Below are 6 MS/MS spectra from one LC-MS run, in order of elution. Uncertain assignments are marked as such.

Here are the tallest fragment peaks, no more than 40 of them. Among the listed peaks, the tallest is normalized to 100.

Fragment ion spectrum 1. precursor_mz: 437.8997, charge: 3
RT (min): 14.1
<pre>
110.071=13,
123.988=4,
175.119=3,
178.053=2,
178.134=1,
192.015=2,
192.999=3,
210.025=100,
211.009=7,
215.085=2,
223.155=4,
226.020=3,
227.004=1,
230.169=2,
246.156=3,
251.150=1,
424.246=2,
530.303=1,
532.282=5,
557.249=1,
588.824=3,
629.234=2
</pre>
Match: (tmt)-AGAPPPSGSADR
Certainty: 0.60
Labelled peaks: 175.119: y1+, 230.169: tag ion

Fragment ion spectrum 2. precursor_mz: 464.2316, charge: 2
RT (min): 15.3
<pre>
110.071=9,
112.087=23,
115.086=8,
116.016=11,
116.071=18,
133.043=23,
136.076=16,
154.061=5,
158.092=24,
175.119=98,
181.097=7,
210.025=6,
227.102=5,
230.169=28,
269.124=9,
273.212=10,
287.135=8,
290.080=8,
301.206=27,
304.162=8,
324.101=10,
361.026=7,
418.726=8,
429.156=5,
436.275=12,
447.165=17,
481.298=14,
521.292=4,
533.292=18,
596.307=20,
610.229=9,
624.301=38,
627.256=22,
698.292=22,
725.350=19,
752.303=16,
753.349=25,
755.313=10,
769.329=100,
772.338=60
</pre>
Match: unassigned

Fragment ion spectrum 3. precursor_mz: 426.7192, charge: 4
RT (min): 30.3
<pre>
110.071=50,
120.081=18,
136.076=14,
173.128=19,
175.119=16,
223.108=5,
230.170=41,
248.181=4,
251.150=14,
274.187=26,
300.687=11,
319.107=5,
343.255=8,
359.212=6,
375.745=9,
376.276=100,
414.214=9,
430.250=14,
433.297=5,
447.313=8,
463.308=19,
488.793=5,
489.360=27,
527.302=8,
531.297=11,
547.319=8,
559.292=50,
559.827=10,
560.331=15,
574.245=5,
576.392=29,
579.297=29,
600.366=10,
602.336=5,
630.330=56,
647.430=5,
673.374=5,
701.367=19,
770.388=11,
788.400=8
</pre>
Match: none found

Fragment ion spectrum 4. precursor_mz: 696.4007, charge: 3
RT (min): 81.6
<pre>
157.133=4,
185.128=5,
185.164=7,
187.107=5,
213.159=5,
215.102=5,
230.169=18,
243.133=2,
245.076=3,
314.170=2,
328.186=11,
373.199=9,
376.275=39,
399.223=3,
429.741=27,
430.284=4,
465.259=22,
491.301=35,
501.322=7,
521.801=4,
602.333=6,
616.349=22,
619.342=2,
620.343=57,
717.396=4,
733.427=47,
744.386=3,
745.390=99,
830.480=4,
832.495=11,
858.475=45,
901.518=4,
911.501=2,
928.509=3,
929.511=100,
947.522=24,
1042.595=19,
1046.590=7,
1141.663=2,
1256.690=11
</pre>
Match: none found

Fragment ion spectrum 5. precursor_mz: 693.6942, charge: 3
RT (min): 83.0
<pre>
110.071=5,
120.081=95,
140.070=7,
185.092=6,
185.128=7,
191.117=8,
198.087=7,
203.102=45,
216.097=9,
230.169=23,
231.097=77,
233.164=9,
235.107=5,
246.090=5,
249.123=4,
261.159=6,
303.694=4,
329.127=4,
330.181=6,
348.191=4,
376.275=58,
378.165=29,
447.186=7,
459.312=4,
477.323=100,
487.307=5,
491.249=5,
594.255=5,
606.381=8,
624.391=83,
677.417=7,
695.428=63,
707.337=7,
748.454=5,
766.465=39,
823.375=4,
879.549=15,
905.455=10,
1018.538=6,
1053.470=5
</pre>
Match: unidentified

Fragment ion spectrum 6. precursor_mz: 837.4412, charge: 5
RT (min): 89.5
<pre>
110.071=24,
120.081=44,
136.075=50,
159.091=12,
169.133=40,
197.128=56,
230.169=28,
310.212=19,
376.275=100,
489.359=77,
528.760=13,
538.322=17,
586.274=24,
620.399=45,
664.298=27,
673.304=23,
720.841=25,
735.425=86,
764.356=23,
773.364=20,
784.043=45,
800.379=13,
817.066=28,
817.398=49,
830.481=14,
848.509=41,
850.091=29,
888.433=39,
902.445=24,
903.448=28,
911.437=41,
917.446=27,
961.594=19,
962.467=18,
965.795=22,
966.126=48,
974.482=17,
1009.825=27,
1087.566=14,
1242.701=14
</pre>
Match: (tmt)-TC(cam)EWIHDSSLSASC(cam)K(tmt)EVVDSYLPVILDMIK(tmt)
Certainty: 0.99
Monoisotopic mass: 4182.1660 Da; Protein: Prosaposin (Psap, Q61207); Location: 93-122; Residues whose order the peaks leave open: T1-H6, L10-S11, A12-E16, Y21-V24
Labelled peaks: 376.275: y1+, 489.359: y2+, 620.399: y3+, 735.425: y4+, 848.509: y5+, 961.594: y6+, 528.760: b6++, 586.274: b7++, 673.304: b9++, 773.364: b11++, 784.043: b16+++, 817.066: b17+++, 850.091: b18+++, 888.433: b19+++, 917.446: b20+++, 664.298: b9-H2O++, 720.841: b10-H2O++, 764.356: b11-H2O++, 169.133: internal-PV-CO, 197.128: internal-PV, 310.212: internal-LPV, 538.322: internal-PVILD, 110.071: imm. H, 136.075: imm. Y, 159.091: imm. W, 230.169: tag ion, 817.398: b17+++ isotope

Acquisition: The sample is from Mus musculus. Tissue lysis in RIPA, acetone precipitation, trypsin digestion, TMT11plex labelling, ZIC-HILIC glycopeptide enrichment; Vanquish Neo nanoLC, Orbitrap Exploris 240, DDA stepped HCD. Sample details: strain: C57BL/6N; sex: male and female mixed in TMT set. The peptides result from digestion with trypsin. The peptide ions were fragmented by HCD; the mass spectrometer was Orbitrap Exploris 240.